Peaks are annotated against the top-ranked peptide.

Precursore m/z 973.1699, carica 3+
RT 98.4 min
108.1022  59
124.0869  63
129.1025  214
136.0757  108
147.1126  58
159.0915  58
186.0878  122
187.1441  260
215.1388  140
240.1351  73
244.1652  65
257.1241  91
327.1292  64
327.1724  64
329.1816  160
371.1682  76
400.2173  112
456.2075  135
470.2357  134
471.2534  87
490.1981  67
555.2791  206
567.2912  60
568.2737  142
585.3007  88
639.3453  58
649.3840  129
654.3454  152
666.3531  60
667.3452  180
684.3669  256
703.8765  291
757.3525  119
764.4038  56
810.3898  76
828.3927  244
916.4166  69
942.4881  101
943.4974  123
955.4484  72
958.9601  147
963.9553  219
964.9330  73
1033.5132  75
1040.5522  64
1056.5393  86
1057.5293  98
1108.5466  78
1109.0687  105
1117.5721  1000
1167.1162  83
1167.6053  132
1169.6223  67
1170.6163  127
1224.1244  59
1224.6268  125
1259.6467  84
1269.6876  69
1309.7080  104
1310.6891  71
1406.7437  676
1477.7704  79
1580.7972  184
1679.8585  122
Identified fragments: 147.1126 (y1 +K) | 649.3840 (y5) | 764.4038 (y6 +D) | 1040.5522 (y8 +YI) | 1309.7080 (y11 +PTA) | 1406.7437 (y12 +P) | 703.8765 (y12++) | 1477.7704 (y13 +A) | 1580.7972 (y14 +C) | 1679.8585 (y15 +V) | 1033.5132 (y19++) | 1117.5721 (y21++ +PA) | 1167.1162 (y22++ +V) | 1224.1244 (y23++ +N) | 1259.6467 (y24++ +A) | 215.1388 (b2 +TL) | 329.1816 (b3 +N) | 400.2173 (b4 +A) | 471.2534 (b5 +A) | 585.3007 (b6 +N) | 684.3669 (b7 +V) | 129.1025 (y1-H2O) | 1109.0687 (y21-NH3++) | 567.2912 (b6-H2O) | 568.2737 (b6-NH3) | 666.3531 (b7-H2O) | 667.3452 (b7-NH3) | 187.1441 (a2) | 186.0878 (int NA) | 257.1241 (int NAA) | 371.1682 (int NAAN) | 456.2075 (int PAGTE) | 555.2791 (int PAGTEV) | 136.0757 (imm. Y) | 1224.6268 (y23++ 13C)
Putative peptide: TLNAANVPAGTEVVCAPPTAYIDFARQK - 99%
Modifications: none
Monoisotopic mass: 2916.4804 Da
Share of listed intensity explained: 67%
Bonds covered: 16 of 27
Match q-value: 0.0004
Protein: Triosephosphate isomerase (Tpi1, P17751)
Observed mass: 2916.488 Da
Specificity: one end was not made by the enzyme

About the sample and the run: Species sampled: Mus musculus. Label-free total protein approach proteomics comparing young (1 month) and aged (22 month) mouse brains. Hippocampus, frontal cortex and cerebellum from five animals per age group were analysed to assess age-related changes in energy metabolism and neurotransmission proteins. Experimental condition: strain: C57BL/10J; extract: SDS lysate, MED FASP LysC and trypsin digest. Protease for the digest: trypsin. Fragmentation: HCD; instrument: Q Exactive HF.